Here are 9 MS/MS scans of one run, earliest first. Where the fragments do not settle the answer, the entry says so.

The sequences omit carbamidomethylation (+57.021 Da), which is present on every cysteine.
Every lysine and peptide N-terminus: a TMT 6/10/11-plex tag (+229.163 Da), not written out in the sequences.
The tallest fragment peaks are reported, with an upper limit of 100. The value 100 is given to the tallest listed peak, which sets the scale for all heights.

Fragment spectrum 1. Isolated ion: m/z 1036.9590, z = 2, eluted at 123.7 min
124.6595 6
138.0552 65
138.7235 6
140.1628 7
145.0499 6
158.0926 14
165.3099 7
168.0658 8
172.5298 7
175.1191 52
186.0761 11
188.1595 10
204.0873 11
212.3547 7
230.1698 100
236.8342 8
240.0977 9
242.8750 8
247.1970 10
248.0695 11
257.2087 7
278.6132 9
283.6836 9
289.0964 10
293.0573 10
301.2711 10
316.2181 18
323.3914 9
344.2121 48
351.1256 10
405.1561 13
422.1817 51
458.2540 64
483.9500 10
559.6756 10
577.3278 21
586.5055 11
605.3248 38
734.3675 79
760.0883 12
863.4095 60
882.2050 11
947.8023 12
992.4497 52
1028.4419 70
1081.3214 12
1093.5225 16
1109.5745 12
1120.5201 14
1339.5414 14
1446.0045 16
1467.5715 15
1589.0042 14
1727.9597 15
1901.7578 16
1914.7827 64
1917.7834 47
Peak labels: 158.0926 [y(1)-NH3+], 175.1191 [y(1)+], 230.1698 [cleaved tag], 248.0695 [int SC], 289.0964 [int QC], 316.2181 [a(1)+], 344.2121 [b(1)+], 405.1561 [y(3)-NH3+], 422.1817 [y(3)+], 458.2540 [b(2)+], 577.3278 [a(3)+], 605.3248 [b(3)+], 734.3675 [b(4)+], 863.4095 [b(5)+], 992.4497 [b(6)+], 1120.5201 [b(7)+], 1467.5715 [y(11)+]
Assignment: NNFEEEQQCLESCR via the M+1 peak
Conf.: high
Formula: C80[13C]4H131N24[15N]O32S2
Matched intensity: 52%

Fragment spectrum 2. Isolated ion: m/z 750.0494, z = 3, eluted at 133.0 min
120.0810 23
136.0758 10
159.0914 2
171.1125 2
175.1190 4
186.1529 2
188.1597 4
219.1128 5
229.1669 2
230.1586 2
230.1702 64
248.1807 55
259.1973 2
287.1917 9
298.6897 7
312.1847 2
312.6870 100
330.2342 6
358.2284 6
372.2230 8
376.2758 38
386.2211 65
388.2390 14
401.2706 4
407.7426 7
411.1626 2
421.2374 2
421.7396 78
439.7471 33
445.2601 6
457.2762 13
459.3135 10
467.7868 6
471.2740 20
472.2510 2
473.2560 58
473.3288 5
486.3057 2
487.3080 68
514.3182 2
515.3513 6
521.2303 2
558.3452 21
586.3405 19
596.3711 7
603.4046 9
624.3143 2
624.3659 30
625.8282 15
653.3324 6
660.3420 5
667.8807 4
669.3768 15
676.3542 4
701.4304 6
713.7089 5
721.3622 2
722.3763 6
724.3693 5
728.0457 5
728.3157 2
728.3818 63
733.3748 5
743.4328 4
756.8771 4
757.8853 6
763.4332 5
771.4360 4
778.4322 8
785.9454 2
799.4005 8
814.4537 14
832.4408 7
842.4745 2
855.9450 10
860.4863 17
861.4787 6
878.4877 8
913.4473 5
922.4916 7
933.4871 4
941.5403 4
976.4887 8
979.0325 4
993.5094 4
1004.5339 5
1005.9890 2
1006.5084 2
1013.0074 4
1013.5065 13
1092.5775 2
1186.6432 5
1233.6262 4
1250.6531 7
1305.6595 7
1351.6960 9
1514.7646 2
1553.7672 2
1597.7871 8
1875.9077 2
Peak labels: 136.0758 [Imm-Y], 159.0914 [Imm-W], 230.1702 [cleaved tag], 259.1973 [a(1)+], 287.1917 [b(1)+], 330.2342 [a(2)+], 358.2284 [b(2)+], 376.2758 [y(1)+], 439.7471 [y(4)++], 445.2601 [a(3)+], 473.2560 [b(3)+], 515.3513 [y(2)-NH3+], 558.3452 [a(4)+], 586.3405 [b(4)+], 625.8282 [y(8)++], 669.3768 [b(5)-CH4SO+], 676.3542 [y(9)++], 701.4304 [y(3)-NH3+], 728.3818 [prec-CH4SO+++], 733.3748 [b(5)+], 757.8853 [y(10)++], 832.4408 [b(6)-CH4SO+], 878.4877 [y(4)+], 933.4871 [b(7)-CH4SO+], 976.4887 [y(5)-NH3+], 993.5094 [y(5)+], 1092.5775 [y(6)+], 1233.6262 [y(8)-NH3+], 1250.6531 [y(8)+], 1305.6595 [b(11)-CH4SO+], 1351.6960 [y(9)+], 1514.7646 [y(10)+]
Assignment: GADIM(ox)YTGTVDCWRK via the M+1 peak
Conf.: high
Formula: C92[13C]8H157N23[15N]2O29S2
Matched intensity: 38%

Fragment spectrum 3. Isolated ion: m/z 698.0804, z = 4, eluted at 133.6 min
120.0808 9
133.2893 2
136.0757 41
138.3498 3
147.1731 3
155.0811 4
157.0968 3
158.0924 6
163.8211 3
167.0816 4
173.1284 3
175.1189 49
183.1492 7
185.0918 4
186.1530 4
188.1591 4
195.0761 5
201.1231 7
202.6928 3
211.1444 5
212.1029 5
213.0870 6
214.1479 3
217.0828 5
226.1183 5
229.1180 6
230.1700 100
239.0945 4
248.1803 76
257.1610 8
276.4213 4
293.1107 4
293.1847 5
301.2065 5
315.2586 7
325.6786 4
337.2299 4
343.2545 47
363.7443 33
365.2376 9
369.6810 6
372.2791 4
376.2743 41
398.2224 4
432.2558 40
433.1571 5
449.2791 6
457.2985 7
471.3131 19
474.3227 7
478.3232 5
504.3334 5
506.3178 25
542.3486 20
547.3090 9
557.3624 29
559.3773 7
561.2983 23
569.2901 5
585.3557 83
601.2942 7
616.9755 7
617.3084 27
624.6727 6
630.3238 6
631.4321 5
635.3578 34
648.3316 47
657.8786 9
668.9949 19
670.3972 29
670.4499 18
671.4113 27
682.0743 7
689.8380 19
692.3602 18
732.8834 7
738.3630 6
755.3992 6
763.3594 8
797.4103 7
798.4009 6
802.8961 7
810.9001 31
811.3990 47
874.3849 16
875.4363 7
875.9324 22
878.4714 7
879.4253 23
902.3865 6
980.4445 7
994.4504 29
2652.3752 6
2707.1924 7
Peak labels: 136.0757 [Imm-Y], 158.0924 [y(1)-NH3+], 175.1189 [y(1)+], 230.1700 [cleaved tag], 257.1610 [y(2)-NH3+], 315.2586 [a(1)+], 343.2545 [b(1)+], 432.2558 [y(4)+], 478.3232 [a(2)+], 506.3178 [b(2)+], 561.2983 [y(5)+], 630.3238 [y(6)-H2O+], 635.3578 [b(3)+], 648.3316 [y(6)+], 689.8380 [b(9)++], 763.3594 [y(7)+], 810.9001 [b(11)++], 811.3990 [b(11)++ iso1], 874.3849 [y(8)-H2O+], 879.4253 [b(5)+], 994.4504 [b(6)+]
Assignment: LYEEDDLDRLEQM(ox)EDSEGTVR via the M+2 peak
Conf.: high
Formula: C112[13C]4H184N29[15N]O47S
Matched intensity: 44%

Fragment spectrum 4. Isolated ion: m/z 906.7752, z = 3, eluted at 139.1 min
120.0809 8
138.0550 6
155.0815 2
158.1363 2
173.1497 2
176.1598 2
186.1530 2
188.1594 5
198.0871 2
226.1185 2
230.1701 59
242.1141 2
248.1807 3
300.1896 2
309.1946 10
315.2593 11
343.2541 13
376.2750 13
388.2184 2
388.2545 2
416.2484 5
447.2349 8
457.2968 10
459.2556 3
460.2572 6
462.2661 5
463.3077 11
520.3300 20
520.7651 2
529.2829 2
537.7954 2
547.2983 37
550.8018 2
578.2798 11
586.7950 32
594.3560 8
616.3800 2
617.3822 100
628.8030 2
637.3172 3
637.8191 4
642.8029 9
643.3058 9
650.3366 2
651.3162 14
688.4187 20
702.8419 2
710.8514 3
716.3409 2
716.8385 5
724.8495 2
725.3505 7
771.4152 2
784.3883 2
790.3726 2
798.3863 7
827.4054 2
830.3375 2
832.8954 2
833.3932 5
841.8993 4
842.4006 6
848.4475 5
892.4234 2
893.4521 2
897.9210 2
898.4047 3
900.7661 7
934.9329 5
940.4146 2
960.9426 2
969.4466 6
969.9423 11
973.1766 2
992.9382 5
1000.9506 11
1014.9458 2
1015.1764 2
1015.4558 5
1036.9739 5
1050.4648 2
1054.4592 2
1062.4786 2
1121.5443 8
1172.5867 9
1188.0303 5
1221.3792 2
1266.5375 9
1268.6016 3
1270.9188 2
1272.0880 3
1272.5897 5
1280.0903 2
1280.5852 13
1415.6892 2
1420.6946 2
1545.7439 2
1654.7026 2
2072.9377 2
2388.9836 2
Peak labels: 120.0809 [Imm-F], 155.0815 [int PG], 226.1185 [int APG], 230.1701 [cleaved tag], 242.1141 [int PGS], 300.1896 [y(4)-H2O++], 309.1946 [y(4)++], 315.2593 [a(1)+], 343.2541 [b(1)+], 376.2750 [y(1)+], 447.2349 [b(5)-NH3++], 457.2968 [b(2)+], 463.3077 [y(2)+], 520.3300 [y(3)+], 520.7651 [b(6)-NH3++], 529.2829 [b(6)++], 578.2798 [b(7)-NH3++], 586.7950 [b(7)++], 594.3560 [b(3)+], 617.3822 [y(4)+], 642.8029 [b(8)-NH3++], 643.3058 [b(8)-NH3++ iso1], 651.3162 [b(8)++], 688.4187 [y(5)+], 716.3409 [b(9)-NH3++], 716.8385 [b(9)-NH3++ iso1], 724.8495 [b(9)++], 725.3505 [b(9)++ iso1], 798.3863 [b(10)++], 832.8954 [b(11)-H2O++], 833.3932 [b(11)-NH3++], 841.8993 [b(11)++], 842.4006 [b(11)++ iso1], 848.4475 [y(6)+], 934.9329 [b(13)++], 1014.9458 [b(14)++], 1015.4558 [b(14)++ iso1], 1050.4648 [b(15)++], 1121.5443 [y(9)+], 1172.5867 [b(7)+], 1415.6892 [y(11)+]
Assignment: INHCRFDEFFSEGCAPGSK via the M+2 peak
Conf.: high
Formula: C113[13C]8H180N30[15N]2O35S2
Matched intensity: 66%

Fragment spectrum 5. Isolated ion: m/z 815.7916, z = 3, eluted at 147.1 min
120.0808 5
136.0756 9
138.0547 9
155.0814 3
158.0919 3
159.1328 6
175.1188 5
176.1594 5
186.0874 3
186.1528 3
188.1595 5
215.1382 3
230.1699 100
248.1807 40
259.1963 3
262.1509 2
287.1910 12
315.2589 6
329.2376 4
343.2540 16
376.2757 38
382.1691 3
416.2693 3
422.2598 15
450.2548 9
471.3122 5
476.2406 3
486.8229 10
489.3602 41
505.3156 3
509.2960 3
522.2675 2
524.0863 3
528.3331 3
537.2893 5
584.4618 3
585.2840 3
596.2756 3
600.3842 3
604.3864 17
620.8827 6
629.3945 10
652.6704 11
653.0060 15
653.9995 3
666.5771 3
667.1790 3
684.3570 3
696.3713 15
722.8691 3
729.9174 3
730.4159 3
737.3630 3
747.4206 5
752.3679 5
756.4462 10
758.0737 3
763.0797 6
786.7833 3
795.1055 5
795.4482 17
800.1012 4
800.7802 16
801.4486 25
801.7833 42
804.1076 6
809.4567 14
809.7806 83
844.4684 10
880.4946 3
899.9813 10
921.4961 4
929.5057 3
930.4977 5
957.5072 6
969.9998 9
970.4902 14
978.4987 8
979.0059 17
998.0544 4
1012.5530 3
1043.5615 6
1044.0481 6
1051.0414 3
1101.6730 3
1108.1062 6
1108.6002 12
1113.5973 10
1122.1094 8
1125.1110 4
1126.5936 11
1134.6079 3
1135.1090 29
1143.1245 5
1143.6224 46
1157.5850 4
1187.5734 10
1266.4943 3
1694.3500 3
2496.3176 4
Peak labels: 120.0808 [Imm-F], 136.0756 [Imm-Y], 230.1699 [cleaved tag], 259.1963 [a(1)+], 287.1910 [b(1)+], 376.2757 [y(1)+], 422.2598 [a(2)+], 450.2548 [b(2)+], 486.8229 [y(6)++], 489.3602 [y(2)+], 509.2960 [a(3)+], 537.2893 [b(3)+], 604.3864 [y(3)+], 620.8827 [y(8)-NH3++], 629.3945 [y(8)++], 684.3570 [b(4)+], 809.4567 [prec-H2O+++], 809.7806 [prec-NH3+++], 969.9998 [b(15)-NH3++], 978.4987 [b(15)++], 979.0059 [b(15)++ iso1], 998.0544 [y(15)++], 1101.6730 [y(7)+], 1187.5734 [b(9)+]
Assignment: GYSFTTTAEREIVRDIK via the M+1 peak
Conf.: high
Formula: C103[13C]8H180N26[15N]2O33
Matched intensity: 43%

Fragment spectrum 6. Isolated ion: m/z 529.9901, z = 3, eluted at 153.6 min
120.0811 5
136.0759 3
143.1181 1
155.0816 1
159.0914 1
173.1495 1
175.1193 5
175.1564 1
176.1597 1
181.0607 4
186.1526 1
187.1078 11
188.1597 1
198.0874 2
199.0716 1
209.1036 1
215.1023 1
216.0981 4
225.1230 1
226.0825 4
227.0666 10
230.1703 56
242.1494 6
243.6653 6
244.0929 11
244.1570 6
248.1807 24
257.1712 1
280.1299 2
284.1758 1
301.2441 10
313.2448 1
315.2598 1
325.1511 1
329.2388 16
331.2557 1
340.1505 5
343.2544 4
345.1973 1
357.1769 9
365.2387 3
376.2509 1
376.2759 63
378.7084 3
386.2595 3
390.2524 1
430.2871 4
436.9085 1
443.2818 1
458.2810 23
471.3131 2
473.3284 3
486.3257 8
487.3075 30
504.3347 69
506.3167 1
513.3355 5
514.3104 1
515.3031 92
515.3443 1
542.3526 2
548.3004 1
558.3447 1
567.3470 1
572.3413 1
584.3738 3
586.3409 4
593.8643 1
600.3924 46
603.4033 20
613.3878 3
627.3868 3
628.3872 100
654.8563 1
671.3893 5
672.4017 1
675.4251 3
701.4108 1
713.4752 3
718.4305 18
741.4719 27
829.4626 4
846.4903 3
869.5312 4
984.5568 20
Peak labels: 187.1078 [int DV-CO], 215.1023 [int DV], 216.0981 [int QD-CO], 230.1703 [cleaved tag], 242.1494 [int LQ], 244.0929 [int QD], 244.1570 [y(2)-NH3++], 301.2441 [a(1)+], 329.2388 [b(1)+], 357.1769 [int LQD], 376.2759 [y(1)+], 430.2871 [a(2)+], 458.2810 [b(2)+], 486.3257 [y(2)-H2O+], 487.3075 [a(3)+], 504.3347 [y(2)+], 515.3031 [b(3)+], 600.3924 [a(4)+], 603.4033 [y(3)+], 628.3872 [b(4)+], 701.4108 [y(4)-NH3+], 713.4752 [a(5)+], 718.4305 [y(4)+], 741.4719 [b(5)+], 829.4626 [y(5)-NH3+], 846.4903 [y(5)+], 869.5312 [b(6)+], 984.5568 [b(7)+]
Assignment: VEGILQDVQK via the M+1 peak
Conf.: high
Formula: C65[13C]8H125N15[15N]2O21
Matched intensity: 81%

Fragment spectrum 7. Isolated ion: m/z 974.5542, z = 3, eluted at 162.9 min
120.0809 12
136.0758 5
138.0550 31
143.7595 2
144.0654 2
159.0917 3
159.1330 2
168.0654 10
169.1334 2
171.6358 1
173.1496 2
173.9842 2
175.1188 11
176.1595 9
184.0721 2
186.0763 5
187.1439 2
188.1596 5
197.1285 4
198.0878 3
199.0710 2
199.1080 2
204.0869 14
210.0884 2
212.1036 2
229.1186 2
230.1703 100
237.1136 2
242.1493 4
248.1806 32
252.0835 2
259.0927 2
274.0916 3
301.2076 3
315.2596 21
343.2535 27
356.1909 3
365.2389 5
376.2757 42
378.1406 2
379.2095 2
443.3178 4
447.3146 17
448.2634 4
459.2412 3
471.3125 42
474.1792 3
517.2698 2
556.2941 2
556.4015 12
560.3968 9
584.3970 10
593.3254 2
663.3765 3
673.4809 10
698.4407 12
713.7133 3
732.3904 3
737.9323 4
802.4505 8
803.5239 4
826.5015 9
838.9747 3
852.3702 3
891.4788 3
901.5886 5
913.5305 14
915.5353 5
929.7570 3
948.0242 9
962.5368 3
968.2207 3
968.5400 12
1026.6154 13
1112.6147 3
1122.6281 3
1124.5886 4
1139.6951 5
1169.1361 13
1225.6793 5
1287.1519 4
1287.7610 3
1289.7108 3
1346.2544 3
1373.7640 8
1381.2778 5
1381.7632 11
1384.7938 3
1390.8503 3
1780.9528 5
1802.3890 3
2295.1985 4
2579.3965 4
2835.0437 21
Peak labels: 120.0809 [Imm-F], 229.1186 [int VE], 230.1703 [cleaved tag], 242.1493 [int QI], 315.2596 [a(1)+], 343.2535 [b(1)+], 356.1909 [int QIN], 376.2757 [y(1)+], 443.3178 [a(2)+], 447.3146 [y(2)+], 471.3125 [b(2)+], 556.4015 [a(3)+], 560.3968 [y(3)+], 584.3970 [b(3)+], 673.4809 [y(4)+], 698.4407 [b(4)+], 737.9323 [y(11)++], 826.5015 [b(5)+], 891.4788 [y(13)++], 901.5886 [y(6)+], 913.5305 [b(6)+], 948.0242 [y(14)++], 968.2207 [prec-H2O+++], 968.5400 [prec-NH3+++], 1026.6154 [b(7)+], 1124.5886 [b(17)++], 1139.6951 [b(8)+], 1169.1361 [y(18)++], 1225.6793 [y(19)++], 1289.7108 [y(20)++]
Assignment: LQINQSIIFCN(deam)SSQRVELLAK via the M+1 peak
Conf.: low
Not ruled out: LQINQSIIFCNSSQ(deam)RVELLAK via the M+1 peak - very low

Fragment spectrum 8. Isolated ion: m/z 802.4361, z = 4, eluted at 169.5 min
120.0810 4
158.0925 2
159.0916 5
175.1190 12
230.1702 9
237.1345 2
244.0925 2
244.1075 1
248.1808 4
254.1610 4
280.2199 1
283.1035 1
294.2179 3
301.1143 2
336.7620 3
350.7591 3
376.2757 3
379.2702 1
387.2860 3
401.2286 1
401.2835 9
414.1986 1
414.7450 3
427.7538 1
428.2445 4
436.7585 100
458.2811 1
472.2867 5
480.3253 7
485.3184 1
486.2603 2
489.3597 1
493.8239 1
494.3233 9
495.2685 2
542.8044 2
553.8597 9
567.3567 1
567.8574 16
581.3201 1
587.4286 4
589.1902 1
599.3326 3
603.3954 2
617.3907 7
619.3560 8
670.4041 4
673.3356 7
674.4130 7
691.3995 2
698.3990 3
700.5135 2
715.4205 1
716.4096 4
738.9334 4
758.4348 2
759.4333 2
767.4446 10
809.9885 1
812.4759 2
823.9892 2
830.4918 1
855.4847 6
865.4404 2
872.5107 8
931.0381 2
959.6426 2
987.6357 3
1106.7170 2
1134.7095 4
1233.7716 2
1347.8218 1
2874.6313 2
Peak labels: 120.0810 [Imm-F], 158.0925 [y(1)-NH3+], 159.0916 [Imm-W], 175.1190 [y(1)+], 230.1702 [cleaved tag], 244.0925 [int NE], 244.1075 [int GW], 254.1610 [int PR], 283.1035 [int NEG-H2O], 294.2179 [b(1)++], 301.1143 [int NEG], 350.7591 [b(2)++], 401.2286 [int PRF], 401.2835 [b(3)++], 414.1986 [int NEGL], 427.7538 [y(7)-H2O++], 428.2445 [y(7)-NH3++], 436.7585 [y(7)++], 472.2867 [y(4)+], 485.3184 [b(4)-H2O++], 494.3233 [b(4)++], 567.8574 [b(5)++], 587.4286 [b(1)+], 599.3326 [int PRFPT], 617.3907 [b(6)++], 619.3560 [y(5)+], 673.3356 [y(11)++], 674.4130 [b(7)++], 698.3990 [int PRFPTV], 700.5135 [b(2)+], 738.9334 [b(8)++], 758.4348 [y(6)-NH3+], 759.4333 [y(6)-NH3+ iso1], 767.4446 [b(9)++], 823.9892 [b(10)++], 855.4847 [y(7)-NH3+], 865.4404 [y(15)++], 872.5107 [y(7)+], 931.0381 [b(12)++], 959.6426 [a(4)+], 987.6357 [b(4)+], 1106.7170 [a(5)+], 1134.7095 [b(5)+], 1233.7716 [b(6)+], 1347.8218 [b(7)+]
Assignment: KLTWFVNEGLVDGWDDPRFPTVR via the M+1 peak
Conf.: high
Formula: C144[13C]8H227N35[15N]2O39
Matched intensity: 81%

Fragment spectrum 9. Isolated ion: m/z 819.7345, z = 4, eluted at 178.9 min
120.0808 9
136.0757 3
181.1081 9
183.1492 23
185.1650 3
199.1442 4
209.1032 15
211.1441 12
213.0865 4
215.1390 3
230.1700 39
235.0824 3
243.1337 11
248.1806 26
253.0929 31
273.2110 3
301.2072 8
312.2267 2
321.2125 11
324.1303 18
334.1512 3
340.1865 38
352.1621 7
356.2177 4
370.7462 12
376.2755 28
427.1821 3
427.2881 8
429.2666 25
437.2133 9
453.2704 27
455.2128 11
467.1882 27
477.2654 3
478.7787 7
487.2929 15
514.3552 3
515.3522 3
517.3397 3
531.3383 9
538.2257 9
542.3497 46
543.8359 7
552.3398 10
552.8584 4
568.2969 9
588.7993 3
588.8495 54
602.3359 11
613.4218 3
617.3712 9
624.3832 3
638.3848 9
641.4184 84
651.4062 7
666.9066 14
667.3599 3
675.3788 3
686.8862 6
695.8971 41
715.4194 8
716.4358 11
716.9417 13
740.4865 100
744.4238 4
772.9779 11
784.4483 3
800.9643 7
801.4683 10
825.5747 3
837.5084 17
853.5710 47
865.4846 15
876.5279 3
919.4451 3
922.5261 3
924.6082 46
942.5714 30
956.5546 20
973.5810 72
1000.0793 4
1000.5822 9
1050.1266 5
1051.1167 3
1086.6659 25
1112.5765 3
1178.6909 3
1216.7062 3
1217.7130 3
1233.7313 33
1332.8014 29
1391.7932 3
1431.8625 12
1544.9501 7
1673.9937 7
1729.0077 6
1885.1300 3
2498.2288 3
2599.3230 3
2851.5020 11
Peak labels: 120.0808 [Imm-F], 181.1081 [int AH-CO], 183.1492 [int PI-CO], 199.1442 [int VV], 209.1032 [int AH], 211.1441 [int PI], 213.0865 [int DP], 215.1390 [int IE-CO], 230.1700 [cleaved tag], 243.1337 [int IE], 253.0929 [int HD], 273.2110 [a(1)+], 301.2072 [b(1)+], 312.2267 [int LVV], 324.1303 [int AHD], 340.1865 [int PIE], 352.1621 [int HDV], 356.2177 [int IEL], 376.2755 [y(1)+], 427.1821 [int DVDP], 429.2666 [b(2)+], 437.2133 [int IAHD], 453.2704 [int PIEL], 455.2128 [int DPIE], 467.1882 [int HDVD], 478.7787 [y(6)-NH3++], 487.2929 [y(6)++], 514.3552 [a(3)+], 515.3522 [y(2)-NH3+], 531.3383 [b(8)++], 542.3497 [b(3)+], 543.8359 [y(7)++], 552.3398 [int PIELV], 588.8495 [b(9)++], 613.4218 [a(4)+], 617.3712 [y(8)++], 638.3848 [b(10)++], 641.4184 [b(4)+], 651.4062 [int PIELVV], 666.9066 [y(9)++], 675.3788 [y(3)-NH3+], 686.8862 [b(11)-H2O++], 695.8971 [b(11)++], 716.4358 [y(10)++], 716.9417 [y(10)++ iso1], 740.4865 [b(5)+], 744.4238 [b(12)++], 772.9779 [y(11)++], 800.9643 [b(13)++], 801.4683 [b(13)++ iso1], 825.5747 [a(6)+], 837.5084 [y(12)++], 853.5710 [b(6)+], 865.4846 [b(14)++], 876.5279 [y(5)+], 924.6082 [b(7)+], 942.5714 [y(14)++], 956.5546 [y(6)-NH3+], 973.5810 [y(6)+], 1000.0793 [y(15)++], 1000.5822 [y(15)++ iso1], 1086.6659 [y(7)+], 1216.7062 [y(8)-NH3+], 1217.7130 [y(8)-NH3+ iso1], 1233.7313 [y(8)+], 1332.8014 [y(9)+], 1431.8625 [y(10)+], 1544.9501 [y(11)+], 1673.9937 [y(12)+]
Assignment: AQLVVIAHDVDPIELVVFLPALCRK via the M+2 peak
Conf.: high
Formula: C146[13C]8H255N35[15N]2O38S
Matched intensity: 88%

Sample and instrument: The sample was sourced from Homo sapiens. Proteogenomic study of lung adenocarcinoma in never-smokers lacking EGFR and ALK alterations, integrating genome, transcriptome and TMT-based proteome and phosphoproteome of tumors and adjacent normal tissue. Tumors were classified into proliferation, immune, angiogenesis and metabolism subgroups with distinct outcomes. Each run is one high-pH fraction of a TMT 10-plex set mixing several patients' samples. Recorded for this sample: material: lung tissue; clinical group: never-smoker lung adenocarcinoma without EGFR or ALK alteration; extract: tryptic peptides, high-pH reversed-phase fraction, global proteome; fraction: 22. Digested with trypsin. The measurements used Q Exactive as the mass spectrometer and HCD for fragmentation.